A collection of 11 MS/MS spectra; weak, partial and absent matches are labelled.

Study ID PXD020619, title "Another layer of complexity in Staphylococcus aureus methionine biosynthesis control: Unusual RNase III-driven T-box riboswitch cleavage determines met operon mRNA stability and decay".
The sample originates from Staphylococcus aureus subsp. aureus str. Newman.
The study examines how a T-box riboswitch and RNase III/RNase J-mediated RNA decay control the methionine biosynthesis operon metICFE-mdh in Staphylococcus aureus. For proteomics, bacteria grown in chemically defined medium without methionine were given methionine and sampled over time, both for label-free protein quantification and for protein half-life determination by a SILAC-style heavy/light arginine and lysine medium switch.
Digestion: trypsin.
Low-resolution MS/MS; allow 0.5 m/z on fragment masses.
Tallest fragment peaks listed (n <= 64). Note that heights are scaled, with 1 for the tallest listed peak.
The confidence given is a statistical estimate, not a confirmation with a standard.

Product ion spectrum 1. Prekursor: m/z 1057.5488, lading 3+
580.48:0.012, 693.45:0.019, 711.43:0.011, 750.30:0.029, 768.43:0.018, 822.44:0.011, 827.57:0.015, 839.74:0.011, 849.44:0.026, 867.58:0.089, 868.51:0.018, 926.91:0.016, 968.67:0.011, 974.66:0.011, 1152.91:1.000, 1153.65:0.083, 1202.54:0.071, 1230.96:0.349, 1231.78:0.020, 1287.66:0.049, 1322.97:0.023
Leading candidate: SYFEALGVPAGQVYPIAYEKDAIELIADK
Est. probability: 0.60
Could also be: none of these, probability 0.40
Observed mass: 3169.625 Da
Interpreted peaks: 1152.91 = y21²⁺, 1230.96 = y23²⁺, 867.58 = b8, 1287.66 = y24²⁺, 750.30 = b7-H2O, 849.44 = b8-H2O, 1322.97 = y25²⁺, 868.51 = b8+i

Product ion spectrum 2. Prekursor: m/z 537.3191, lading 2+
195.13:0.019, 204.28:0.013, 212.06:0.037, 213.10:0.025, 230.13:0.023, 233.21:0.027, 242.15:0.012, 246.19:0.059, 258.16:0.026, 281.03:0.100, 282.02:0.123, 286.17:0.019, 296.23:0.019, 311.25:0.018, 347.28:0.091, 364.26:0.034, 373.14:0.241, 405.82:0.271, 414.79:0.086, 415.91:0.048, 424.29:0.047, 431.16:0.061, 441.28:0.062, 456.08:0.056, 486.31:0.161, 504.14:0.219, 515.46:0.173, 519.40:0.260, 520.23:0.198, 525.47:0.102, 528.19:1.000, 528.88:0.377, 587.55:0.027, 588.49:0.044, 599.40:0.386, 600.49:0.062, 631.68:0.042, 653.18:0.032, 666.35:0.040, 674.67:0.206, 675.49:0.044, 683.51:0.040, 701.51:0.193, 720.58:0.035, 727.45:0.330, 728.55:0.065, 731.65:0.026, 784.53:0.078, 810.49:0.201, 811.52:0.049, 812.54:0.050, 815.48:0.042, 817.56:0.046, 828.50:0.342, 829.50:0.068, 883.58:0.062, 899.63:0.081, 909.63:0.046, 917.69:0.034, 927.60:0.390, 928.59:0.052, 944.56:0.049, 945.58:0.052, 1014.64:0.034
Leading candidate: RTDLIQTVK
Est. probability: 0.99
Error: -0.4 ppm | Explained intensity: 55% | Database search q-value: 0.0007 | Observed mass: 1072.624 Da
Interpreted peaks: 528.19 = p-H2O²⁺, 927.60 = b8, 599.40 = b5, 828.50 = b7, 727.45 = b6, 373.14 = b3, 810.49 = b7-H2O, 701.51 = y6, 486.31 = b4, 347.28 = y3, 414.79 = b7²⁺, 899.63 = y8-H2O or a8, 829.50 = b7+i, 728.55 = b6+i, 600.49 = b5+i, 246.19 = y2, 928.59 = b8+i, 909.63 = b8-H2O, 588.49 = y5, 683.51 = y6-H2O, 917.69 = y8, 258.16 = b2, 230.13 = a2

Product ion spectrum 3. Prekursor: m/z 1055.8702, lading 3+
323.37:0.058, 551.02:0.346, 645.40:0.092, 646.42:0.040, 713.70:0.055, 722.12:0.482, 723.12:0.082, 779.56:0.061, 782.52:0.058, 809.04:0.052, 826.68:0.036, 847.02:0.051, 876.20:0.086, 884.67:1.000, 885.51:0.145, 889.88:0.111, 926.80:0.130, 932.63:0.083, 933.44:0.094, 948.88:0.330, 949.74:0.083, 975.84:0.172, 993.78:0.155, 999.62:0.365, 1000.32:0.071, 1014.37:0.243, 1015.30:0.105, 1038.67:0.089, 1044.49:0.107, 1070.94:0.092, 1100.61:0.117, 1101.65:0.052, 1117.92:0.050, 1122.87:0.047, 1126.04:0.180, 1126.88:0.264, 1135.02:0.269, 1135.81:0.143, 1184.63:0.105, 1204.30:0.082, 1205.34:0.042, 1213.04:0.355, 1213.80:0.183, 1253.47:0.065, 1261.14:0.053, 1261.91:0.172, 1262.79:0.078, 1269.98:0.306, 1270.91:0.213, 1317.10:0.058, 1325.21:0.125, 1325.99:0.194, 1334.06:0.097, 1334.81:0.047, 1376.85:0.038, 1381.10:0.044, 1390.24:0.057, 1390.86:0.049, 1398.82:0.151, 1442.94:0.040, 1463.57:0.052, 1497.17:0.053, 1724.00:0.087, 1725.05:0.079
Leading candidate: GLAEEQNGVQLMKPIDNLDNLLDRANER
Est. probability: 0.90
Error: +0.1 ppm | Explained intensity: 59% | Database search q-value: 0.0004 | Observed mass: 3164.589 Da
Interpreted peaks: 884.67 = y15²⁺, 722.12 = y12²⁺, 999.62 = y26³⁺, 1213.04 = y21²⁺, 551.02 = y9²⁺, 948.88 = y16²⁺, 1269.98 = y22²⁺, 1135.02 = y19²⁺, 1014.37 = y17²⁺, 975.84 = y25³⁺ or b18²⁺, 1398.82 = b13, 1100.61 = y9, 889.88 = y23³⁺, 1334.06 = y23²⁺, 1070.94 = y18²⁺, 645.40 = y5, 1724.00 = b16, 932.63 = y24³⁺, 1725.05 = b16+i, 779.56 = y13²⁺, 323.37 = y5²⁺, 782.52 = b8-NH3, 809.04 = y21³⁺, 1101.65 = y9+i, 847.02 = y22³⁺, 646.42 = y5+i, 1442.94 = y12

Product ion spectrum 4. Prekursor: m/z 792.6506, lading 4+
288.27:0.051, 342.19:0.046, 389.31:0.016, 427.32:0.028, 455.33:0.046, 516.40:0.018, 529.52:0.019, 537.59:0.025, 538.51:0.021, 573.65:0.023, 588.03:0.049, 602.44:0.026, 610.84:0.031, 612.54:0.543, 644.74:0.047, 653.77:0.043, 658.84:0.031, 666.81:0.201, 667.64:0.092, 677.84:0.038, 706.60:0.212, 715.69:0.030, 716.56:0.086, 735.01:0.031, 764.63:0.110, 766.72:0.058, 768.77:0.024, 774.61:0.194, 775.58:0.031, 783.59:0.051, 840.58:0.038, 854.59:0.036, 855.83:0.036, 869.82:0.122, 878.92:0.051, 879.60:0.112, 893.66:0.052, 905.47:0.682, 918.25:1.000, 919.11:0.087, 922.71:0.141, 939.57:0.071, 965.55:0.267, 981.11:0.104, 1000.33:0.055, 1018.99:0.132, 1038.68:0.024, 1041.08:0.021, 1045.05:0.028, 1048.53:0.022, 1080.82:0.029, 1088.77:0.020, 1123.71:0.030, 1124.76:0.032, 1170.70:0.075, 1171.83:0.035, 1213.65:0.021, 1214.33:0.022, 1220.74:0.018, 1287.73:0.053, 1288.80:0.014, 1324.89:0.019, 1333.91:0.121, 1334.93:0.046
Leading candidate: INNIPYKVDIYPYYGSDASAALHAGADIR
Est. probability: 0.99
Error: +0.3 ppm | Explained intensity: 63% | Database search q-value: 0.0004 | Observed mass: 3166.573 Da
Interpreted peaks: 918.25 = y18²⁺, 905.47 = y25³⁺, 612.54 = y18³⁺, 706.60 = y15²⁺, 666.81 = y19³⁺, 922.71 = b26³⁺, 1018.99 = y28³⁺, 869.82 = y17²⁺ or b14-H2O²⁺, 1333.91 = b11, 981.11 = y27³⁺, 1170.70 = b10, 288.27 = y2, 878.92 = b14²⁺, 342.19 = b3, 455.33 = b4, 1334.93 = b11+i, 677.84 = y14²⁺, 1171.83 = b10+i, 602.44 = y6

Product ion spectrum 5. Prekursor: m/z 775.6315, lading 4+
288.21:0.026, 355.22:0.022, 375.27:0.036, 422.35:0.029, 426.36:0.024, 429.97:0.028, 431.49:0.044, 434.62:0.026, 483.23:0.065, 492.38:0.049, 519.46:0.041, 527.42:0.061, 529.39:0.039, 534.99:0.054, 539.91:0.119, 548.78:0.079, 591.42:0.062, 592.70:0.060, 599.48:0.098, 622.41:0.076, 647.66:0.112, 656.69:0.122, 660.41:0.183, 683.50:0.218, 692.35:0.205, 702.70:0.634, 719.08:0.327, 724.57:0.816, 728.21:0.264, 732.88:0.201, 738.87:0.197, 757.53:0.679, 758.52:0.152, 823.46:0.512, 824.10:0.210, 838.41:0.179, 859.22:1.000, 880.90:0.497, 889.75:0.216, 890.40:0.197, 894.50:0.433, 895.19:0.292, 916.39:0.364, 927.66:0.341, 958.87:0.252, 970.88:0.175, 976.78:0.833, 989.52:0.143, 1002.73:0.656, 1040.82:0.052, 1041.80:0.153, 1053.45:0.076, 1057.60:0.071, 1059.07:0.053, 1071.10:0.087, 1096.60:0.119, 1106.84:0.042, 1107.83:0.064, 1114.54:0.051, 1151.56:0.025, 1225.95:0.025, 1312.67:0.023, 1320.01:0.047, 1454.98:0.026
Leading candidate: ATFDIHNSPLSEAAVVGFEYGYNVENKK
Est. probability: 0.98
Error: -0.5 ppm | Explained intensity: 57% | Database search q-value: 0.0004 | Observed mass: 3098.497 Da
Interpreted peaks: 859.22 = y15²⁺, 976.78 = y26³⁺, 724.57 = y12²⁺, 1002.73 = y18²⁺, 823.46 = y14²⁺, 894.50 = y7, 927.66 = y25³⁺, 719.08 = b14-H2O²⁺, 728.21 = b14²⁺, 958.87 = y17²⁺, 683.50 = b13-H2O²⁺, 692.35 = b13²⁺, 732.88 = y20-H2O³⁺, 738.87 = y20³⁺, 656.69 = b12²⁺, 539.91 = b10-H2O²⁺, 1096.60 = b10, 599.48 = y5-H2O, 622.41 = y10²⁺, 1107.83 = y20²⁺, 1059.07 = y19²⁺, 1114.54 = y9, 492.38 = b9²⁺, 1312.67 = b12

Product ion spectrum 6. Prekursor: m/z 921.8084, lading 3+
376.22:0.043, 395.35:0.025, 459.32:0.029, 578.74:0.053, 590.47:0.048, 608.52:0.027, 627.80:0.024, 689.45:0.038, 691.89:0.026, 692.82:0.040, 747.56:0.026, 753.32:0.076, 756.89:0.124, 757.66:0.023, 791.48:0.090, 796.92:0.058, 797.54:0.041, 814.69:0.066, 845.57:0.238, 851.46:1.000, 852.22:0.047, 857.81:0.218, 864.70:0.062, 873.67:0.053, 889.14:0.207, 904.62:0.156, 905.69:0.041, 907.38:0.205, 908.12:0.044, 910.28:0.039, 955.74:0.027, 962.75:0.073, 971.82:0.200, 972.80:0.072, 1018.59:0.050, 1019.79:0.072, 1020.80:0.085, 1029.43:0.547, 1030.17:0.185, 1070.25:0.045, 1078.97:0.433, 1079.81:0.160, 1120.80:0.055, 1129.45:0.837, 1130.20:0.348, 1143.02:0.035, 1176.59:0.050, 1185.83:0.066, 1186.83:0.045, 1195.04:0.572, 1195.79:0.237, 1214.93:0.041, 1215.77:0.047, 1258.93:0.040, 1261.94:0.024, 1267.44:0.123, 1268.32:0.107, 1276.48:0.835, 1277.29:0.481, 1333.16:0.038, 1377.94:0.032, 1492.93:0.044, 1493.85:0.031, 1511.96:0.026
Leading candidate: VLYMTVDEVSDEKVHNIITTLSEK
Est. probability: 0.99
Error: -0.5 ppm | Explained intensity: 63% | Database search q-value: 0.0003 | Observed mass: 2762.403 Da
Interpreted peaks: 851.46 = y22³⁺, 1129.45 = y20²⁺, 1276.48 = y22²⁺, 1195.04 = y21²⁺, 1029.43 = y18²⁺, 1078.97 = y19²⁺, 857.81 = y15²⁺, 889.14 = y23³⁺, 907.38 = y16²⁺, 971.82 = y17²⁺, 904.62 = y8, 756.89 = y13²⁺, 1267.44 = y22-H2O²⁺ or y22-NH3²⁺, 791.48 = y7, 873.67 = b15²⁺, 1018.59 = y9, 376.22 = b3, 905.69 = y8+i, 689.45 = b6-H2O, 459.32 = y4-NH3, 1511.96 = y13

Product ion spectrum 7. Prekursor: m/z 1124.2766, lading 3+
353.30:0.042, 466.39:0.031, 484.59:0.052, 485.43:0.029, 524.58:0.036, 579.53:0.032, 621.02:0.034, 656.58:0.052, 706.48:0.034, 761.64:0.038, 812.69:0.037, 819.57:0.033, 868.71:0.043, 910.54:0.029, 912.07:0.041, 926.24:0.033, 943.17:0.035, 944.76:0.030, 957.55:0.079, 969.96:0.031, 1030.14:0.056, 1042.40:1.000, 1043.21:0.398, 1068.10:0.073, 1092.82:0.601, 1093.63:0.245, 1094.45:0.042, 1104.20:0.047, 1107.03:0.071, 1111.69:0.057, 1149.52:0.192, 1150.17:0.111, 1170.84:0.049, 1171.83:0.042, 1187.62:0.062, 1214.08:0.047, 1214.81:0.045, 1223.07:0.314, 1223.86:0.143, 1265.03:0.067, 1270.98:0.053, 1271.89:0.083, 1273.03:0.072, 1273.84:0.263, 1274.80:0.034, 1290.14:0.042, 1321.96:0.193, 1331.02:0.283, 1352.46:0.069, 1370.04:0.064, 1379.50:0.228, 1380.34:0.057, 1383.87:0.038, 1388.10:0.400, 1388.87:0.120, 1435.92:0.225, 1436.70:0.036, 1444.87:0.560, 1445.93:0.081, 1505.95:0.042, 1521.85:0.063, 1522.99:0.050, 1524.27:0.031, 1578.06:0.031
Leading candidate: GLLSIIDNTFLTPYLSTPLAEGADIVLHSATK
Est. probability: 0.90
Error: +0.2 ppm | Explained intensity: 41% | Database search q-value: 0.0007 | Observed mass: 3369.808 Da
Interpreted peaks: 1042.40 = y20²⁺, 1092.82 = y21²⁺, 1388.10 = y26²⁺, 1223.07 = y23²⁺, 1149.52 = y22²⁺, 1150.17 = b22-H2O²⁺, 1521.85 = y15, 1187.62 = b11, 1111.69 = y11, 1522.99 = y15+i, 868.71 = y8, 353.30 = b4-H2O, 912.07 = y18²⁺, 761.64 = y15²⁺, 621.02 = y12²⁺, 466.39 = b5-H2O, 910.54 = b9-NH3

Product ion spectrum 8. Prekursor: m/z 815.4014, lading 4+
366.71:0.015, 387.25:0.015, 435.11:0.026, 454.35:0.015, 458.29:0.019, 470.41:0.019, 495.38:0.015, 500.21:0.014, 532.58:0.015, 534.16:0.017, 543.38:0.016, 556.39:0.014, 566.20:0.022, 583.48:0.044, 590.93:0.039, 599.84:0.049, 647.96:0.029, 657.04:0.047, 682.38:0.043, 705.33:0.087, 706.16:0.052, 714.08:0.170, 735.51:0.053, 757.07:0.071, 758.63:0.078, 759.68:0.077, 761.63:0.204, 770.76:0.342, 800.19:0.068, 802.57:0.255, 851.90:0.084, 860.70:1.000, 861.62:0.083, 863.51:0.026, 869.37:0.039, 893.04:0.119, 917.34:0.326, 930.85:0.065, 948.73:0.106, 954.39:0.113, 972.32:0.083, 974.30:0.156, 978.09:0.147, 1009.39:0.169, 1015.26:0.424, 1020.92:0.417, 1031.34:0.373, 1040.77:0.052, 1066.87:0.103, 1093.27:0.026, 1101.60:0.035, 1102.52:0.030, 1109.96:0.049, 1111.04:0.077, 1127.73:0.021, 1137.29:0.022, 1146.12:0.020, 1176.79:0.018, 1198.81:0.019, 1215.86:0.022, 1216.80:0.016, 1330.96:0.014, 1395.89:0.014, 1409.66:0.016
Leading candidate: AQQAAIKEEASANNLSDTSQEAQEIQEAKR
Est. probability: 0.90
Error: +0.2 ppm | Explained intensity: 61% | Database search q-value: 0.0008 | Observed mass: 3257.576 Da
Interpreted peaks: 860.70 = y15²⁺, 1020.92 = y28³⁺ or b20-H2O²⁺, 1031.34 = y18²⁺, 770.76 = b15²⁺, 917.34 = y16²⁺, 761.63 = b15-H2O²⁺, 714.08 = b14²⁺, 974.30 = y17²⁺, 978.09 = y27³⁺, 893.04 = y24³⁺, 954.39 = y26³⁺, 1066.87 = y19²⁺, 851.90 = y15-NH3²⁺ or y15-H2O²⁺, 1109.96 = y20²⁺, 599.84 = b12²⁺, 657.04 = b13²⁺, 583.48 = b6, 566.20 = b6-NH3, 1127.73 = b11

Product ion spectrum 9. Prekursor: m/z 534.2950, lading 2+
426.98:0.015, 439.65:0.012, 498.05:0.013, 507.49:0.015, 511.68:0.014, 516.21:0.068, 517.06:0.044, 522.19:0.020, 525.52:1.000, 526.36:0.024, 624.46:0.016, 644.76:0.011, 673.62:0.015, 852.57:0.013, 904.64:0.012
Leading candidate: QSDLVQHIK
Est. probability: 0.90
Error: -1.6 ppm | Explained intensity: 0% | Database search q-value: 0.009 | Observed mass: 1066.575 Da
Interpreted peaks: nothing assigned

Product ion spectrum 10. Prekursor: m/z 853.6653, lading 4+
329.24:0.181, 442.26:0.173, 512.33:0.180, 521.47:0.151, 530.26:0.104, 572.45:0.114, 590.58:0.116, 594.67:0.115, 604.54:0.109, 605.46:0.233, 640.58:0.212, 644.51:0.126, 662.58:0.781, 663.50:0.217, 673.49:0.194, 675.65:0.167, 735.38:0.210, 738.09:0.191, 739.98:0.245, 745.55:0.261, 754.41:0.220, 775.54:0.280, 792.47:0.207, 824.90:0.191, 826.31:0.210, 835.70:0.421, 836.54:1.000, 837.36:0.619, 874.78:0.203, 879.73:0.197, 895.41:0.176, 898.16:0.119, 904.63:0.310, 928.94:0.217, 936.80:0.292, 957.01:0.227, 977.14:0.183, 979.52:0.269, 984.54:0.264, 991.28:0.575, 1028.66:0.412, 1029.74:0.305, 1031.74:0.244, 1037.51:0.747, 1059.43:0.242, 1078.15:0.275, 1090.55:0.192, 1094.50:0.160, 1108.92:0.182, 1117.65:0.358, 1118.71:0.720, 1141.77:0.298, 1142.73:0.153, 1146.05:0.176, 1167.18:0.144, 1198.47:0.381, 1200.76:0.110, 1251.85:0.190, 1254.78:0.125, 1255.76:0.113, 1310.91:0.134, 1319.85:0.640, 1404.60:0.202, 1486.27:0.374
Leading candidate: EKSPLEGYSVC[Carbamidomethyl]VFPDSLDEGANIEIGYLPGR
Est. probability: 0.90
Error: -0.6 ppm | Explained intensity: 20% | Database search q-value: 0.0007 | Observed mass: 3410.632 Da
Interpreted peaks: 662.58 = y6, 1198.47 = b22²⁺, 904.63 = y8, 775.54 = y7, 605.46 = y5, 663.50 = y6+i, 1404.60 = b26²⁺, 1090.55 = b10, 329.24 = y3, 442.26 = b4 or y4, 675.65 = b12²⁺, 644.51 = y6-H2O, 1254.78 = y23²⁺ or b23²⁺

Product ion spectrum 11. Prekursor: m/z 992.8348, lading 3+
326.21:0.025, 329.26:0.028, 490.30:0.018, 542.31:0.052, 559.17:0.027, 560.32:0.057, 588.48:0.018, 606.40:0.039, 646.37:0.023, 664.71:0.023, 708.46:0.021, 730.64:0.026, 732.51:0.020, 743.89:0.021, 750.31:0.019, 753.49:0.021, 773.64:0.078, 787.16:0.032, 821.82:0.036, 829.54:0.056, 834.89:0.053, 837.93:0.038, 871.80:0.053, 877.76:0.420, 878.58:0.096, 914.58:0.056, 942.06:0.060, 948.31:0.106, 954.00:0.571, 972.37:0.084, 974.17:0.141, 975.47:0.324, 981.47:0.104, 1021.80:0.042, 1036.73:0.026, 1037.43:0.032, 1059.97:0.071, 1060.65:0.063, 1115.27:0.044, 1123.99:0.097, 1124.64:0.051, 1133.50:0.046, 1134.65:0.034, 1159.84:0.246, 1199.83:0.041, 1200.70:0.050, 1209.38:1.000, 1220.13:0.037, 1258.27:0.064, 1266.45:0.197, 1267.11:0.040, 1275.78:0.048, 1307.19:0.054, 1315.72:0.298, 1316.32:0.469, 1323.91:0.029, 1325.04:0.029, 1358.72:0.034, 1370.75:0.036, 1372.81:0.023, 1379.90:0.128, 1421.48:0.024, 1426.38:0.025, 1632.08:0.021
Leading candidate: TLEEGQKVTFEITEGQRGDQAVNVQTV
Est. probability: 0.90
Error: -0.3 ppm | Explained intensity: 56% | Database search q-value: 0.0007 | Observed mass: 2975.483 Da
Interpreted peaks: 1209.38 = b22²⁺, 954.00 = b26³⁺, 877.76 = b24³⁺, 1315.72 = b24²⁺, 1159.84 = b21²⁺, 1266.45 = b23²⁺, 974.17 = b17²⁺, 1379.90 = b25²⁺, 1123.99 = b20²⁺, 1059.97 = b19²⁺, 560.32 = y5, 542.31 = y5-H2O, 1133.50 = b10, 1358.72 = b12-NH3, 1134.65 = b10+i, 329.26 = y3-H2O, 326.21 = b3-H2O